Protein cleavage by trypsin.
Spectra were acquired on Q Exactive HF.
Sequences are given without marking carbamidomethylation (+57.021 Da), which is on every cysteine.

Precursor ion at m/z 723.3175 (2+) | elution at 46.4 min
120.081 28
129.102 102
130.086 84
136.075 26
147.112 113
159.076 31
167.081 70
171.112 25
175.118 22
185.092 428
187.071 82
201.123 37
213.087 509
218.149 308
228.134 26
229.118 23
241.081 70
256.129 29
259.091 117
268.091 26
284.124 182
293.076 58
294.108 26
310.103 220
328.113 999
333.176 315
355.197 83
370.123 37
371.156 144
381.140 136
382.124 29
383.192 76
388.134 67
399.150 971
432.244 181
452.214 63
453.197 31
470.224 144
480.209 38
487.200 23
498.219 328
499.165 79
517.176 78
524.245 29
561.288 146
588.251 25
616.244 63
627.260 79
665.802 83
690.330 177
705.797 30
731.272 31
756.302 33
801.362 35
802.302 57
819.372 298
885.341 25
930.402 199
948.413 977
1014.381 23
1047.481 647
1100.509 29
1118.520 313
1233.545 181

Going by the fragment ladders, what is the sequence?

Precursor at m/z 723.3175 and 2+, hence neutral mass 1444.620 Da.

y ions, from the C-terminus, starting at water plus a proton (19.018):
y1 147.112: +128.094 = K
y2 218.149: +71.037 = A
y3 333.176: +115.027 = D
y4 432.244: +99.068 = V
y5 561.288: +129.044 = E
y6 690.330: +129.042 = E
y7 819.372: +129.042 = E
y8 948.413: +129.041 = E
y9 1047.481: +99.068 = V
y10 1118.520: +71.039 = A
y11 1233.545: +115.025 = D
Subtract the last y ion from the whole peptide (MH+): 212.08 = maybe D + P; order not shown

We read the b series from the N-terminus, starting from a proton (1.007):
b2 213.087: +212.080 = maybe D + P; order not shown
b3 328.113: +115.026 = D
b4 399.150: +71.037 = A
b5 498.219: +99.069 = V
b6 627.260: +129.041 = E
b7 756.302: +129.042 = E
b8 885.341: +129.039 = E
b9 1014.381: +129.040 = E

The steps fix [gap 212.080]DAVEEEEVDAK, where a mass stands for residues that they leave open.

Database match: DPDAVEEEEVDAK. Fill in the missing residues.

Gap 212.080 -> DP (212.080)
The whole peptide comes to 1444.621 Da, against 1444.620 measured.

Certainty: confident
Peak identities:
- 129.102: y(1)-H2O
- 130.086: y(1)-NH3
- 147.112: y(1)
- 159.076: int DA-CO
- 171.112: int AV
- 185.092: a(2)
- 187.071: int DA
- 201.123: y(2)-NH3
- 213.087: b(2)
- 218.149: y(2)
- 229.118: int VE
- 241.081: int EE-H2O
- 259.091: int EE
- 284.124: int PDA
- 310.103: b(3)-H2O
- 328.113: b(3)
- 333.176: y(3)
- 370.123: int EEE-H2O
- 371.156: a(4)
- 381.140: b(4)-H2O
- 383.192: int PDAV
- 388.134: int EEE
- 399.150: b(4)
- 432.244: y(4)
- 470.224: a(5)
- 480.209: b(5)-H2O
- 487.200: int VEEE
- 498.219: b(5)
- 517.176: int EEEE
- 524.245: y(9)++
- 561.288: y(5)
- 627.260: b(6)
- 665.802: y(12)++
- 690.330: y(6)
- 756.302: b(7)
- 801.362: y(7)-H2O
- 819.372: y(7)
- 885.341: b(8)
- 930.402: y(8)-H2O
- 948.413: y(8)
- 1014.381: b(9)
- 1047.481: y(9)
- 1100.509: y(10)-H2O
- 1118.520: y(10)
- 1233.545: y(11)